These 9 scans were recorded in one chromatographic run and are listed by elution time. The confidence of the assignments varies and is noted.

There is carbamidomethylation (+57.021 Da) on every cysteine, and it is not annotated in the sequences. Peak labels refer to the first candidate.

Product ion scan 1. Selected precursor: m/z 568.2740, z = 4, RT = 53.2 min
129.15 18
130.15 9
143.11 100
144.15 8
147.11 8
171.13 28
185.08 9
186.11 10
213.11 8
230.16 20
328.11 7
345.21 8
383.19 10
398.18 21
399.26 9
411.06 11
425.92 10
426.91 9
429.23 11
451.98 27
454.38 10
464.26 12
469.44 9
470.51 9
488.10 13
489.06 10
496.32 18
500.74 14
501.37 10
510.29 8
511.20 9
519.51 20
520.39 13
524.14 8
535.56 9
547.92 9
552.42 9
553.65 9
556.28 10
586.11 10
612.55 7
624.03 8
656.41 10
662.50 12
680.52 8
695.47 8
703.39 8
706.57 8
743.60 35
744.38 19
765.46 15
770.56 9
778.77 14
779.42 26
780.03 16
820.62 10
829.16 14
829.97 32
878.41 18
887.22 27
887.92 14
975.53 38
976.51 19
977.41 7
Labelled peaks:
| m/z | ion |
|---|---|
| 129.15 | y1-H2O |
| 143.11 | a2 |
| 147.11 | y1 |
| 171.13 | b2 |
| 383.19 | b4-NH3 or y7++ |
| 464.26 | y4 |
| 535.56 | b12-H3PO4++ |
| 552.42 | y10++ or y16+++ |
| 680.52 | y13++ |
| 743.60 | y15-H3PO4++ |
| 765.46 | y7 |
| 780.03 | b16-H2O++ |
| 878.41 | y8 or y17++ |
| 887.22 | y18-H3PO4++ |
| 975.53 | y9 |
| 976.51 | y9 isotope |
Sequences that fit: {"AVDNDTAGS[+79.9663]AGKKPLATESTEK": "very likely"}
Chemical formula: C90H153N26O40P
Mass error: +8.5 ppm
Species: Saccharomyces cerevisiae
Neutral mass: 2269.067 Da

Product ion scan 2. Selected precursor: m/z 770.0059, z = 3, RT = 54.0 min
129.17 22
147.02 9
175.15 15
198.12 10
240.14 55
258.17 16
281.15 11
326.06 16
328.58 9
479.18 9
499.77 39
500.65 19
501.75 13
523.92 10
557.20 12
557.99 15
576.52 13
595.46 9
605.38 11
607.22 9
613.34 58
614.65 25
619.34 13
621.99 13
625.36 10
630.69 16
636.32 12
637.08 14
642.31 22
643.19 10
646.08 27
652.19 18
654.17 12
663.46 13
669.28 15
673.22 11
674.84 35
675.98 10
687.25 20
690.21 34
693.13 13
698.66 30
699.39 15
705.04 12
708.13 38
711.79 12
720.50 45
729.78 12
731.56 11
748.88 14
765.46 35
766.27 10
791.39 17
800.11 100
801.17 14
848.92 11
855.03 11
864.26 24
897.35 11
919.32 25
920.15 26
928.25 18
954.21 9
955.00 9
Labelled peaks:
| m/z | ion |
|---|---|
| 175.15 | y1 |
| 499.77 | y8++ |
| 708.13 | y12++ |
| 765.46 | y13++ |
| 800.11 | y14-H3PO4++ |
| 848.92 | y14++ |
Sequences that fit: {"S[+79.9663]TSQKS[+79.9663]DADDDTLERKPVR": "long shot", "ST[+79.9663]SQKS[+79.9663]DADDDTLERKPVR": "long shot", "STS[+79.9663]QKS[+79.9663]DADDDTLERKPVR": "long shot"}
The fragments leave the site open.
Species: Saccharomyces cerevisiae
Neutral mass: 2306.996 Da

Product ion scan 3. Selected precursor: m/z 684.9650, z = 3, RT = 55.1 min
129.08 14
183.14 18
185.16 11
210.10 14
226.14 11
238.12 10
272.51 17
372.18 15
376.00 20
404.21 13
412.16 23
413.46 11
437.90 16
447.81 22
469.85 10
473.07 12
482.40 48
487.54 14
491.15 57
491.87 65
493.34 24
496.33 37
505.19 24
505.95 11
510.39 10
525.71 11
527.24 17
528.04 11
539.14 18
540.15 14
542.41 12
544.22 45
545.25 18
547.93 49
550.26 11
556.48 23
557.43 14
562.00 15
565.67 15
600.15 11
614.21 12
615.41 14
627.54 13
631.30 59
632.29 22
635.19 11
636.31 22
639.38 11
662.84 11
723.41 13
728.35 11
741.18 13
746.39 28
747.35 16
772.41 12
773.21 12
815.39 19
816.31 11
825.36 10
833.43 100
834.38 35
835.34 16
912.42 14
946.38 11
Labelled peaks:
| m/z | ion |
|---|---|
| 412.16 | a4 |
| 505.19 | b11-H3PO4++ |
| 527.24 | b5 |
| 544.22 | y5 |
| 545.25 | y5 isotope |
| 562.00 | b12-H3PO4++ |
| 614.21 | b6 |
| 631.30 | y6 |
| 632.29 | y6 isotope |
| 662.84 | b14-H3PO4++ |
| 728.35 | y7-H2O |
| 746.39 | y7 |
| 747.35 | y7 isotope |
| 772.41 | b8 |
| 815.39 | y8-H2O or a9 |
| 825.36 | b9-H2O |
| 833.43 | y8 |
| 834.38 | y8 isotope |
| 912.42 | b10-H3PO4 |
| 946.38 | y9 |
Sequences that fit: {"SSQHSSGTAS[+79.9663]PISDSPASNR": "toss-up", "S[+79.9663]SQHSSGTASPISDSPASNR": "long shot", "SSQHSS[+79.9663]GTASPISDSPASNR": "long shot", "SSQHS[+79.9663]SGTASPISDSPASNR": "long shot"}
The fragments leave the site open.
Species: Saccharomyces cerevisiae
Neutral mass: 2051.873 Da

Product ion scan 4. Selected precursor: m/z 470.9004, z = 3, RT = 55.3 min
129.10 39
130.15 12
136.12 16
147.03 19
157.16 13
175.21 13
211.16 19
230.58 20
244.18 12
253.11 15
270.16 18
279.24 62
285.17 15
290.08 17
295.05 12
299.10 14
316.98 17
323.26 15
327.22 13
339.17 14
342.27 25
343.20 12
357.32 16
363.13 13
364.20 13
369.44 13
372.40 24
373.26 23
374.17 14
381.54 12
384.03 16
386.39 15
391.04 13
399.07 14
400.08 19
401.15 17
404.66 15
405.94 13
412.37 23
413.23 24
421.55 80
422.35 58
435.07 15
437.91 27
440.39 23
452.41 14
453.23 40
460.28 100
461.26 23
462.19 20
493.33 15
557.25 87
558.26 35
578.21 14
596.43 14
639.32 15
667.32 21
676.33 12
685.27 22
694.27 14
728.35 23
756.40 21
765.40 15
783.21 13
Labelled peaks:
| m/z | ion |
|---|---|
| 129.10 | a1 |
| 157.16 | y1-H2O |
| 175.21 | y1 |
| 244.18 | y2-H2O |
| 270.16 | b2 |
| 279.24 | y5++ |
| 339.17 | b3-H2O |
| 357.32 | b3 |
| 363.13 | y3 |
| 460.28 | y4 |
| 461.26 | y4 isotope |
| 557.25 | y5 |
| 558.26 | y5 isotope |
| 756.40 | b8-H3PO4 |
| 783.21 | b7 |
Sequences that fit: {"RLSTS[+79.9663]SAAPPTSR": "toss-up", "RLST[+79.9663]SSAAPPTSR": "long shot", "RLSTSS[+79.9663]AAPPTSR": "long shot", "RLS[+79.9663]TSSAAPPTSR": "long shot"}
The fragments leave the site open.
Species: Saccharomyces cerevisiae
Neutral mass: 1409.679 Da

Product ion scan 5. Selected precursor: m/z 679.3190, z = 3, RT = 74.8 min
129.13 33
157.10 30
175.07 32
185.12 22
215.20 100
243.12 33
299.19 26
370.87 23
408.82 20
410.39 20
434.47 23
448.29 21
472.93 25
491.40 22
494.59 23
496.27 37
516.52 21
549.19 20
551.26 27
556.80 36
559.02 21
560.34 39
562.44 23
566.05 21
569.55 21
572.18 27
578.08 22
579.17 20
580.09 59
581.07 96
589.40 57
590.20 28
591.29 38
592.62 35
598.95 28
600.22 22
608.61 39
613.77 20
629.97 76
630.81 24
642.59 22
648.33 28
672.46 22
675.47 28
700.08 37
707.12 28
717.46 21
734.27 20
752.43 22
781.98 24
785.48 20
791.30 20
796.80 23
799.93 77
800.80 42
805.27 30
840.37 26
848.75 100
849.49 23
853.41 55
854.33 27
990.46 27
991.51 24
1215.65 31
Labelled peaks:
| m/z | ion |
|---|---|
| 157.10 | y1-H2O |
| 175.07 | y1 |
| 215.20 | a2 |
| 243.12 | b2 |
| 589.40 | y5 |
| 590.20 | y5 isotope |
| 592.62 | b10++ |
| 608.61 | y10++ |
| 675.47 | b12-H3PO4++ |
| 752.43 | y6 |
| 799.93 | y14-H3PO4++ |
| 805.27 | y13++ |
| 848.75 | y14++ |
| 853.41 | y7 |
| 854.33 | y7 isotope |
| 990.46 | y8 |
| 1215.65 | y10 |
Sequences that fit: {"IEPSNIS[+79.9663]PQHTYSNNVR": "very likely"}
Chemical formula: C83H131N26O32P
Mass error: +9.4 ppm
Species: Saccharomyces cerevisiae
Neutral mass: 2034.935 Da

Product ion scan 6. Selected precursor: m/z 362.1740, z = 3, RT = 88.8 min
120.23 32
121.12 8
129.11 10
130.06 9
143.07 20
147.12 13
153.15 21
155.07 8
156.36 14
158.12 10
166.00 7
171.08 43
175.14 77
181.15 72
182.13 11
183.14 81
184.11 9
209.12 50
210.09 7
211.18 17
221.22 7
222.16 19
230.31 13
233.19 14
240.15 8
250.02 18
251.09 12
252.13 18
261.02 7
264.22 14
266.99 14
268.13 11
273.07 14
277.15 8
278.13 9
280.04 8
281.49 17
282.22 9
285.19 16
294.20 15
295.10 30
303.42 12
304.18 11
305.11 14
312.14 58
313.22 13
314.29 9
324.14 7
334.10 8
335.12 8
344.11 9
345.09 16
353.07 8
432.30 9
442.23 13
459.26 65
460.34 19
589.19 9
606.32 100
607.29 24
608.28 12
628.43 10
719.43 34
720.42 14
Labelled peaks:
| m/z | ion |
|---|---|
| 120.23 | F immonium |
| 158.12 | y1-NH3 |
| 171.08 | b2-H3PO4 |
| 175.14 | y1 |
| 230.31 | y3++ |
| 240.15 | b4++ |
| 294.20 | y2-H2O |
| 312.14 | y2 |
| 442.23 | y3-NH3 |
| 459.26 | y3 |
| 460.34 | y3 isotope |
| 606.32 | y4 |
| 607.29 | y4 isotope |
| 719.43 | y5 |
| 720.42 | y5 isotope |
Sequences that fit: {"ST[+79.9663]PIFFHR": "likely", "S[+79.9663]TPIFFHR": "long shot"}
The fragments leave the site open.
Species: Saccharomyces cerevisiae
Neutral mass: 1083.500 Da

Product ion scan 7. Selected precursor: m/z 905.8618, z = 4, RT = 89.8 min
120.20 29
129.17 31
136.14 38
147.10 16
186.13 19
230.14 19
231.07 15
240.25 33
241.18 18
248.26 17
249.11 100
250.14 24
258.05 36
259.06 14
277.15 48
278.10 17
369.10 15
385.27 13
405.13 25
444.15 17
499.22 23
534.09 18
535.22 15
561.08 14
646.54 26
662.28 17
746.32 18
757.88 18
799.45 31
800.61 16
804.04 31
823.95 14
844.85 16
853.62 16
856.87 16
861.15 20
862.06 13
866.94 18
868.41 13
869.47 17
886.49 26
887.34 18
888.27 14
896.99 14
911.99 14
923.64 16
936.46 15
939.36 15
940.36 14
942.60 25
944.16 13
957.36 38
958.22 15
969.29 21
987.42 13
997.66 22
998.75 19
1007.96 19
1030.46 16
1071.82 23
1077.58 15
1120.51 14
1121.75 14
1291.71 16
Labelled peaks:
| m/z | ion |
|---|---|
| 129.17 | y1-H2O |
| 136.14 | Y immonium |
| 147.10 | y1 |
| 230.14 | y2-H2O |
| 248.26 | y2 |
| 249.11 | a2 |
| 277.15 | b2 |
| 385.27 | y3 |
| 405.13 | b3 |
| 499.22 | y4 |
| 534.09 | b4 |
| 646.54 | y11++ |
| 662.28 | y5 |
| 746.32 | y13++ |
| 757.88 | y19+++ |
| 799.45 | y6 |
| 800.61 | y6 isotope |
| 804.04 | y14++ |
| 868.41 | y7-H2O |
| 886.49 | y7 |
| 887.34 | y7 isotope |
| 939.36 | y8-H2O |
| 957.36 | y8 |
| 958.22 | y8 isotope |
| 1071.82 | y18++ |
| 1120.51 | y9 |
| 1291.71 | y11 |
Sequences that fit: {"FEQEFEDS[+79.9663]EEEKEYDDAEGNYASHYNHTK": "very likely", "FEQEFEDSEEEKEY[+79.9663]DDAEGNYASHYNHTK": "long shot"}
The fragments leave the site open.
Chemical formula: C152H207N38O64P
Mass error: +9.2 ppm
Species: Saccharomyces cerevisiae
Neutral mass: 3619.418 Da

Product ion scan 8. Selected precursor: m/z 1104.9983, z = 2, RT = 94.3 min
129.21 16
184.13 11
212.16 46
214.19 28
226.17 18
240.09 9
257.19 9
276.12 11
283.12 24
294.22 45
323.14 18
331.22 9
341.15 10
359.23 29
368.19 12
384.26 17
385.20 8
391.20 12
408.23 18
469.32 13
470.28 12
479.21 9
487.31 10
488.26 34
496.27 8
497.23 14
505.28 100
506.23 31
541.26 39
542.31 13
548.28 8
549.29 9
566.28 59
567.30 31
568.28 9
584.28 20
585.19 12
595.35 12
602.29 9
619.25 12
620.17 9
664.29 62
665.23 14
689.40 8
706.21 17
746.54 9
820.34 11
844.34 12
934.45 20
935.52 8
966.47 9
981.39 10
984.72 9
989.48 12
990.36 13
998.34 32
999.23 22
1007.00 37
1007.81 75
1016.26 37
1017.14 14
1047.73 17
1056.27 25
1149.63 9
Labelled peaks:
| m/z | ion |
|---|---|
| 129.21 | a1 or y1-H2O |
| 214.19 | b2 |
| 276.12 | y2-H2O |
| 283.12 | b3-H3PO4 |
| 294.22 | y2 |
| 384.26 | b4-H3PO4 |
| 391.20 | y3-NH3 |
| 408.23 | y3 |
| 487.31 | y4-H2O |
| 488.26 | y4-NH3 |
| 497.23 | b5-H3PO4 |
| 505.28 | y4 |
| 506.23 | y4 isotope |
| 566.28 | y10-H3PO4++ |
| 584.28 | b6-H3PO4 |
| 595.35 | b5 |
| 602.29 | y5-NH3 |
| 619.25 | y5 |
| 664.29 | b6-H2O |
| 689.40 | y6-NH3 |
| 706.21 | y6 |
| 820.34 | y7 |
| 934.45 | y8 |
| 935.52 | y8 isotope |
| 981.39 | b9 |
| 998.34 | y17++ |
| 1056.27 | p-H3PO4++ |
Sequences that fit: {"RGS[+79.9663]TISPTTT[+79.9663]INNSNPNFK": "long shot", "RGS[+79.9663]TISPT[+79.9663]TTINNSNPNFK": "long shot", "RGS[+79.9663]TIS[+79.9663]PTTTINNSNPNFK": "long shot", "RGST[+79.9663]ISPTTT[+79.9663]INNSNPNFK": "long shot"}
The fragments leave the site open.
Neutral mass: 2207.982 Da

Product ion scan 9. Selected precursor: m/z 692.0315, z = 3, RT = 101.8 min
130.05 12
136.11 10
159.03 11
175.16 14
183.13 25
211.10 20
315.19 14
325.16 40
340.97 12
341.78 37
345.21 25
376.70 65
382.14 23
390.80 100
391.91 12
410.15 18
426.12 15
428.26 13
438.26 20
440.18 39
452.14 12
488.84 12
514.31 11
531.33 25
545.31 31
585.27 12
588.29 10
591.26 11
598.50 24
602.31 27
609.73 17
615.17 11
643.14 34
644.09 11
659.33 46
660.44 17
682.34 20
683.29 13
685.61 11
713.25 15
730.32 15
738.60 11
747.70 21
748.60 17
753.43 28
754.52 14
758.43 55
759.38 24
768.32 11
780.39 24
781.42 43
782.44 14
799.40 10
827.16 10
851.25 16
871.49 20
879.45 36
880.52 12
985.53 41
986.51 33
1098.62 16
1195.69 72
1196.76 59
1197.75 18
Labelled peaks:
| m/z | ion |
|---|---|
| 136.11 | Y immonium |
| 175.16 | y1 |
| 341.78 | b6-H3PO4++ |
| 345.21 | y3 |
| 390.80 | b6++ |
| 488.84 | b8++ |
| 514.31 | y5-NH3 |
| 531.33 | y5 |
| 545.31 | b9++ or b5-H3PO4 |
| 598.50 | y11++ |
| 602.31 | b10++ |
| 643.14 | b5 |
| 644.09 | b5 isotope |
| 682.34 | b6-H3PO4 |
| 758.43 | y7 |
| 759.38 | y7 isotope |
| 780.39 | b6 |
| 781.42 | b7-H3PO4 |
| 782.44 | b7-H3PO4 isotope |
| 871.49 | y8 |
| 879.45 | b7 |
| 880.52 | b7 isotope |
| 985.53 | y9 |
| 986.51 | y9 isotope |
| 1098.62 | y10 |
| 1195.69 | y11 |
| 1196.76 | y11 isotope |
Sequences that fit: {"RGS[+79.9663]VYHVPLNIVQADAVR": "near certain"}
Chemical formula: C88H145N28O28P
Mass error: +9.9 ppm
Species: Saccharomyces cerevisiae
Neutral mass: 2073.073 Da

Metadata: Sample: Saccharomyces cerevisiae. The digesting enzyme was trypsin. Tandem mass spectra were obtained on Orbitrap Fusion Lumos. Fragment masses are of low resolution, good to about 0.5 m/z.